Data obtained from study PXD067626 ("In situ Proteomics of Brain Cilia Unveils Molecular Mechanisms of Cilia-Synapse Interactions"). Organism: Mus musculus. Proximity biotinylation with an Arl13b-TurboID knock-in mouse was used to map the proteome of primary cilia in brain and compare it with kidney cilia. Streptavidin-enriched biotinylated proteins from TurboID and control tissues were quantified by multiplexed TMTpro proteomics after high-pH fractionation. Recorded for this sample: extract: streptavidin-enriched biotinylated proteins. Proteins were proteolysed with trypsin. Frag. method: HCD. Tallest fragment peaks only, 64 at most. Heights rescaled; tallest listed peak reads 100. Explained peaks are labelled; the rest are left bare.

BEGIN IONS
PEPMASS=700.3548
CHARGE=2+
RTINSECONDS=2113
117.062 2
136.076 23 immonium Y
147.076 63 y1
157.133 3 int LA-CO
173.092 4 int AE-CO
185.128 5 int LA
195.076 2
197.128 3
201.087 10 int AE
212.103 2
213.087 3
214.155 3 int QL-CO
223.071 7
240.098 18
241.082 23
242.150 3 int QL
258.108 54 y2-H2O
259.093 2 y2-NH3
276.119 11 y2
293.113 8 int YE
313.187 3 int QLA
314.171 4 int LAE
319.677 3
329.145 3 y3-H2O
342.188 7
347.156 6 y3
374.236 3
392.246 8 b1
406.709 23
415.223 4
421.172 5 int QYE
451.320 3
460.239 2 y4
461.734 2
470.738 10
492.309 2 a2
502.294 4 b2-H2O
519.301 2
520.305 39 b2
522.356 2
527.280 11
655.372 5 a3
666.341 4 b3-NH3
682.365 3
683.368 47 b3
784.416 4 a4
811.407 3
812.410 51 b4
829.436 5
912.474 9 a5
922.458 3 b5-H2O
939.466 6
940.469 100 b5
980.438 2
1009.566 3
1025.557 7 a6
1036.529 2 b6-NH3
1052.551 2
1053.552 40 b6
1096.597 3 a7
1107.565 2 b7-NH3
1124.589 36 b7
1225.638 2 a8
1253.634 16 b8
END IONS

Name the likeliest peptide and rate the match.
{"(tmtpro)-SQYEQLAEQ": "99%"}

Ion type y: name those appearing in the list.
y1, y2, y3 and y4.

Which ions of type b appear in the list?
b1, b2, b3, b4, b5, b6, b7 and b8.

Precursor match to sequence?
With a calculated m/z of 700.3549, the error comes to -0.1 ppm.

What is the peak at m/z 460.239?
For m/z 460.239, the assignment is y4: the last 4 residues (LAEQ), charge 1+.